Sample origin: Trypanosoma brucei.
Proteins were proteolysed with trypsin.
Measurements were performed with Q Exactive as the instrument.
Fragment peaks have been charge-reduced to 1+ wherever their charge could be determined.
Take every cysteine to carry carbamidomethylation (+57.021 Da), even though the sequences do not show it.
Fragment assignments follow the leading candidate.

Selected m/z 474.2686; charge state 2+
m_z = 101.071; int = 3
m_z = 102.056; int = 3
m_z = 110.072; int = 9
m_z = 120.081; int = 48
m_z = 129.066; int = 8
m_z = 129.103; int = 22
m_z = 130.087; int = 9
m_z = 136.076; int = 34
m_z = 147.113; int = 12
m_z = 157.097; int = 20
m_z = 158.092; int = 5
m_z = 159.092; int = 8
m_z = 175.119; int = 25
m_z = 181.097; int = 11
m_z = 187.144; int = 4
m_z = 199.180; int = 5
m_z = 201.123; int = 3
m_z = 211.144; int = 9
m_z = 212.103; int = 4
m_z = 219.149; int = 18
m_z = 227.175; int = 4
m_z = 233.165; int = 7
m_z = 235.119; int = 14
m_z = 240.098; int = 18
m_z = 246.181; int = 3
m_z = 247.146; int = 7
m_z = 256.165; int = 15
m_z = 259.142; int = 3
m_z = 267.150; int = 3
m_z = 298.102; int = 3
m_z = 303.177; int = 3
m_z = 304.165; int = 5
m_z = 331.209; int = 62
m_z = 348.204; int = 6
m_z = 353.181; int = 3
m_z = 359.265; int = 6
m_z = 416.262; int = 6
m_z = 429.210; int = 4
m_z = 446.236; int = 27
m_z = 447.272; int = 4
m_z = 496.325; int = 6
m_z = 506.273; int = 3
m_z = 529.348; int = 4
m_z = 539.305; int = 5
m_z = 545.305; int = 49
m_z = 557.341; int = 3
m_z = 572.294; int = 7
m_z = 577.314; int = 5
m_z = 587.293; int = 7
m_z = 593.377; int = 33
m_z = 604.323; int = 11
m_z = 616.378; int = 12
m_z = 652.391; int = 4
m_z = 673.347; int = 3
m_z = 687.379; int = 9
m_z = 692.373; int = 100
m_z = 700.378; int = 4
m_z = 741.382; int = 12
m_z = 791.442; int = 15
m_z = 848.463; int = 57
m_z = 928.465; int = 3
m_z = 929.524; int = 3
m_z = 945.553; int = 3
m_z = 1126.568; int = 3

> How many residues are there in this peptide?
It has 9 residues.

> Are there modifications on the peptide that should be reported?
No.

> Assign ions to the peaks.
y1 = 175.119, y3 = 331.209, y4 = 446.236, y5 = 545.305, y6 = 692.373, y7 = 791.442, y8 = 848.463, b2 = 157.097, b3 = 256.165, y1-17 = 158.092, y4-17 = 429.210, a2 = 129.103, int. VF-28 = 219.149, int. VF = 247.146, int. GVF = 304.165, imm F = 120.081

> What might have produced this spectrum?
VGVFVDGVR [firm, 99%]

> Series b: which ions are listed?
b2 and b3.

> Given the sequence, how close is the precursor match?
With a calculated m/z of 474.2691, the error comes to -1.0 ppm.

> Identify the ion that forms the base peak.
Assignment for m/z 692.373: y6, i.e. the last 6 residues (FVDGVR), charge 1+.

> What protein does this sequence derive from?
START domain-containing protein 10 (Tb03.27C5.510, Q57ZK9), residues 356 to 364.